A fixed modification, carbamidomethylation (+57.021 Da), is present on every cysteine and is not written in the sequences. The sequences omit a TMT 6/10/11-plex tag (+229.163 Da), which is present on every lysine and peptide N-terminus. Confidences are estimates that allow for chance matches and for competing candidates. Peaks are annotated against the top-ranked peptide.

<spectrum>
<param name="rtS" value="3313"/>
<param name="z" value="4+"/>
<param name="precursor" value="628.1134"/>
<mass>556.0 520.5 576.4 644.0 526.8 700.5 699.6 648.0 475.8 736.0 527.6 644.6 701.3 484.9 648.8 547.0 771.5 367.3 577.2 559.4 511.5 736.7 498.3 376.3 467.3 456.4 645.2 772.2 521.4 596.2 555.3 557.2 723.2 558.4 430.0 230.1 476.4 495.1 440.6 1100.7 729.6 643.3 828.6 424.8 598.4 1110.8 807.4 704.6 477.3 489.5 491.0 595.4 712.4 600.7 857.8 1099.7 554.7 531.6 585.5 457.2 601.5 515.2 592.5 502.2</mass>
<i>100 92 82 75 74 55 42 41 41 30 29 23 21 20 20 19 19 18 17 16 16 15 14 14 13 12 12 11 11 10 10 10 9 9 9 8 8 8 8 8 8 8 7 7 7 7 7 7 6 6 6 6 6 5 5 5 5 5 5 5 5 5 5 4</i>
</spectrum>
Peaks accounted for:
376.3  y1 +K
367.3  y2++ +K
424.8  y3++ +D
498.3  y4++ +M[+15.9949]
526.8  y5++ +G
644.0  y7++ +AY
700.5  y8++ +I
467.3  y8+++
736.0  y9++ +A
771.5  y10++ +A
857.8  y12++ +TA
723.2  y16+++
456.4  b2 +II
699.6  b4 +NE
520.5  b8++
1110.8  b9 +A
556.0  b9++
648.0  b11++ +IA
729.6  b12++ +Y
511.5  b8-H2O++
547.0  b9-H2O++
457.2  b2 M+1
Rank 1: IINEPTAAAIAYGM[+15.9949]DKK
Reliability: 99%
Mods: oxidation on M14
Formula: C104[13C]12H192N23[15N]3O32S
Monoisotopic mass: 2508.4230 Da
Matched intensity: 57%
Bond coverage: 14 of 16
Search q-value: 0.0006
Neutral mass: 2508.424 Da

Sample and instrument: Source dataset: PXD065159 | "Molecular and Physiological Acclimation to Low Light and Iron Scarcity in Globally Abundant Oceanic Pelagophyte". The specimen is from Pelagomonas calceolata. Proteins were subjected to digestion with trypsin. Acquisition details: instrument LTQ Orbitrap Velos, fragmentation CID. MS2 resolution: low (0.5 m/z tolerance).